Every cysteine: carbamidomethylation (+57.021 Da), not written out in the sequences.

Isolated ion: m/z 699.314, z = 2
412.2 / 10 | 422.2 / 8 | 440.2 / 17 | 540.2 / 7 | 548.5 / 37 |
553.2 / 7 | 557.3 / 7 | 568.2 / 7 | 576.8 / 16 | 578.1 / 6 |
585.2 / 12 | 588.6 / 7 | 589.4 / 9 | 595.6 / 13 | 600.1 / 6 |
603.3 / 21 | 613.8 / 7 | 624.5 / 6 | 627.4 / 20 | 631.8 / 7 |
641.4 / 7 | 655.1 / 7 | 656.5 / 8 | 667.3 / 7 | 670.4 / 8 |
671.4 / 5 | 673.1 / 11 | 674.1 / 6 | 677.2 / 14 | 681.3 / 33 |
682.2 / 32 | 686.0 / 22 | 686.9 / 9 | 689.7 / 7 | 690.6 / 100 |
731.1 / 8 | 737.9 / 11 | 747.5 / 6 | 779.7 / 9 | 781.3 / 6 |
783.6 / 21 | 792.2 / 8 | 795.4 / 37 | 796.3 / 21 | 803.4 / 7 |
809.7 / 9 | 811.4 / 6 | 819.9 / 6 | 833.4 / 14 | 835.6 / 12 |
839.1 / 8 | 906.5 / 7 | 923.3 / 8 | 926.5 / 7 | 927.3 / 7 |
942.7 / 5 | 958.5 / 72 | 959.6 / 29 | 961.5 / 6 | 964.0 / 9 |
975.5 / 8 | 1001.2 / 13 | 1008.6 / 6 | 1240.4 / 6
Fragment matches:
553.2	y4
681.3	y5
795.4	y6
958.5	y7
576.8	y9(2+)
627.4	y10(2+)
440.2	b5
603.3	b6
422.2	b5-18
585.2	b6-18
412.2	a5
548.5	y8(2+) or b10(2+)
690.6	precursor-18(2+)
796.3	y6 13C
959.6	y7 13C
Interpretation: GSTGHYNQYSQR (99%)
Modifications: none
Chemical formula: C58H84N20O21
Share of listed intensity explained: 50%
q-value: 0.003
Measured neutral mass: 1396.613 Da
Peptide ends: one end was not made by the enzyme
Stretches of unproven order: G1-S2, G4-H5, Y9-R12

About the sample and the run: Species sampled: Canis lupus familiaris. Recorded for this sample: strain: MDCK; material: extracellular vesicles from conditioned medium; medium: MEM with 5% exosome-depleted FBS; extract: ultracentrifugation pellet, tryptic digest. The protein sample was treated with trypsin for digestion. The peptides were measured on LTQ Orbitrap Elite. Low-resolution MS/MS; allow 0.5 m/z on fragment masses.